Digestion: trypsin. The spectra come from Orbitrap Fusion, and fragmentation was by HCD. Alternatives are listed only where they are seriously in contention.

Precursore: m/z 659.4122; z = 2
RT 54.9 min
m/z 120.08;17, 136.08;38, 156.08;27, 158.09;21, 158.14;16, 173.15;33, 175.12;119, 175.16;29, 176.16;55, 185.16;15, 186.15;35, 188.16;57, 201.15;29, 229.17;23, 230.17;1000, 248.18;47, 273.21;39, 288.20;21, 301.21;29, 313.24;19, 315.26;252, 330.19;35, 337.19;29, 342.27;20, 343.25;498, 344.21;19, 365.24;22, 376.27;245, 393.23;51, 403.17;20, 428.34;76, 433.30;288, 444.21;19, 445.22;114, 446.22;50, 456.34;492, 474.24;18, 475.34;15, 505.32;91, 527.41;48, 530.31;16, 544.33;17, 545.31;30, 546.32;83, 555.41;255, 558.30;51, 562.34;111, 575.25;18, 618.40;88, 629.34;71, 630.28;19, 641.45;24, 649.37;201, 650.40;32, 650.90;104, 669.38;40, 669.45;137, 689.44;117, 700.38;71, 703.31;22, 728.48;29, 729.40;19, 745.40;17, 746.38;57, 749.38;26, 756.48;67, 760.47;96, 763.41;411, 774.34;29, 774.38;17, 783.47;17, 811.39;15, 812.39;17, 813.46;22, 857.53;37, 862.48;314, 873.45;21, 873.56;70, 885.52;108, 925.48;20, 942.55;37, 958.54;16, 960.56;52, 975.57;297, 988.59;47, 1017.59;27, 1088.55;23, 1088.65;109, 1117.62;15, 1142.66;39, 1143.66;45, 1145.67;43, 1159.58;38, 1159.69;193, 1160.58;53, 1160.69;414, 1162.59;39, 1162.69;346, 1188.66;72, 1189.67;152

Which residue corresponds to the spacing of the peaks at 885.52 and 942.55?
They sit 57.03 apart, and that matches glycine (G) (residue mass 57.02).

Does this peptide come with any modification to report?
Yes, this peptide carries a TMT 6/10/11-plex tag on the N-terminus and a TMT 6/10/11-plex tag on K8.

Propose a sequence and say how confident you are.
(tmt)-LLVNSEGK(tmt) [high]

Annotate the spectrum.
whole tag at 230.17; a1 at 315.26; b1 at 343.25; y1 at 376.27; a2 at 428.34; y2 at 433.30; b2 at 456.34; a3 at 527.41; y3-H2O at 544.33; y3-NH3 at 545.31; b3 at 555.41; y3 at 562.34; a4 at 641.45; y4 at 649.37; prec-H2O++ at 650.40; prec-NH3++ at 650.90; b4 at 669.45; a5 at 728.48; y5-H2O at 745.40; y5-NH3 at 746.38; b5 at 756.48; y5 at 763.41; a6 at 857.53; y6 at 862.48; b6 at 885.52; b7 at 942.55; y7-NH3 at 958.54; y7 at 975.57

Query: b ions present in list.
b1, b2, b3, b4, b5, b6 and b7.